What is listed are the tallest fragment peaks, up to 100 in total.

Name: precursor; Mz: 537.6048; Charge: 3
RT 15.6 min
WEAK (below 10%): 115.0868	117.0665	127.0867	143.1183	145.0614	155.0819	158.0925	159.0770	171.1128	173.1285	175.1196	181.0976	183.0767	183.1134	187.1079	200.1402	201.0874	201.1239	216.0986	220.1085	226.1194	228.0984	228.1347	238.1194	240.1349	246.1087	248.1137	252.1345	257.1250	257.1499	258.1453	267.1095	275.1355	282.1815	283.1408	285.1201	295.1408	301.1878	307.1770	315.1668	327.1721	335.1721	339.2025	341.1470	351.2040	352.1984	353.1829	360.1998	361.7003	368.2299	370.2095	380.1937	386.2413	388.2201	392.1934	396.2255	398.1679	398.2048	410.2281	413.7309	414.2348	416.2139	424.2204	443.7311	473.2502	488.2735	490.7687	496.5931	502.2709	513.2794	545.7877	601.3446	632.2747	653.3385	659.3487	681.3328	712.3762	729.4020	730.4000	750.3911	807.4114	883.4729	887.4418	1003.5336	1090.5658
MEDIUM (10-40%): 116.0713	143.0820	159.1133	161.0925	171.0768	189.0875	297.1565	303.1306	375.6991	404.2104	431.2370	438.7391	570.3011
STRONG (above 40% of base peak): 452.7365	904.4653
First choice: no confident match

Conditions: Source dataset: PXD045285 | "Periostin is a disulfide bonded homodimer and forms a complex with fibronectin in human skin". The sample was sourced from Homo sapiens. The sample: material: skin; fraction: upper gel band. The proteins underwent trypsin digestion. Measured on Orbitrap Eclipse (HCD).